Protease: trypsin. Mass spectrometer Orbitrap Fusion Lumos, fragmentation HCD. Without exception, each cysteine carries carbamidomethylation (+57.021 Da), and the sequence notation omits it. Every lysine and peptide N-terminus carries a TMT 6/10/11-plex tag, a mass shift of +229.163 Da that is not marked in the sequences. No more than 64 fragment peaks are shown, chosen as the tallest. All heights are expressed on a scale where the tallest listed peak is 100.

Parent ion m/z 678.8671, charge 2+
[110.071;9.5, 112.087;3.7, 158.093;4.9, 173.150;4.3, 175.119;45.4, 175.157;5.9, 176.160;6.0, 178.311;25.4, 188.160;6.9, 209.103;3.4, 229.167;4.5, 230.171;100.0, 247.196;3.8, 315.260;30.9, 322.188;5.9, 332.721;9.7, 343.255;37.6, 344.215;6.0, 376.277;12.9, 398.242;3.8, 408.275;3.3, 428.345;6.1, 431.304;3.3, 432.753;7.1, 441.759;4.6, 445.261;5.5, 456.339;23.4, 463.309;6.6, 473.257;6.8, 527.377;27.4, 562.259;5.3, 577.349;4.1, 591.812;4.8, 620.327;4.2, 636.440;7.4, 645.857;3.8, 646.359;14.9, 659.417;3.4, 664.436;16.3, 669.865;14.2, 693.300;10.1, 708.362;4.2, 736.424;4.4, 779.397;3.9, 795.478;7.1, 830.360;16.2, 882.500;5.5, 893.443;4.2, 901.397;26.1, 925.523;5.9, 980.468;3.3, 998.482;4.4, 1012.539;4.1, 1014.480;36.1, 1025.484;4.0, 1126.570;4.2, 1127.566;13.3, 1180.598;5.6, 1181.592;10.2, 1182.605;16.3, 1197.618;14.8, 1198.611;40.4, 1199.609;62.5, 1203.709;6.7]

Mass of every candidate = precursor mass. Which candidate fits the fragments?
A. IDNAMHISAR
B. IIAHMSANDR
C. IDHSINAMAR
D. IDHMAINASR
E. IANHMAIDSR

Pick B, IIAHMSANDR. How many b and y ions match? 5 for A, 15 for B, 5 for C, 5 for D and 5 for E.

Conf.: 99%
Peak assignments: 110.071 -> immonium H, 112.087 -> immonium R-NH3, 158.093 -> y1-NH3, 175.119 -> y1, 209.103 -> int. AH, 230.171 -> cleaved tag, 315.260 -> a1, 322.188 -> int. IAH, 343.255 -> b1, 398.242 -> b5++, 428.345 -> a2, 432.753 -> b6-H2O++, 441.759 -> b6++, 456.339 -> b2, 527.377 -> b3, 562.259 -> y5, 591.812 -> b9++, 636.440 -> a4, 664.436 -> b4, 669.865 -> precursor-H2O++, 693.300 -> y6, 795.478 -> b5, 830.360 -> y7, 882.500 -> b6, 901.397 -> y8, 1014.480 -> y9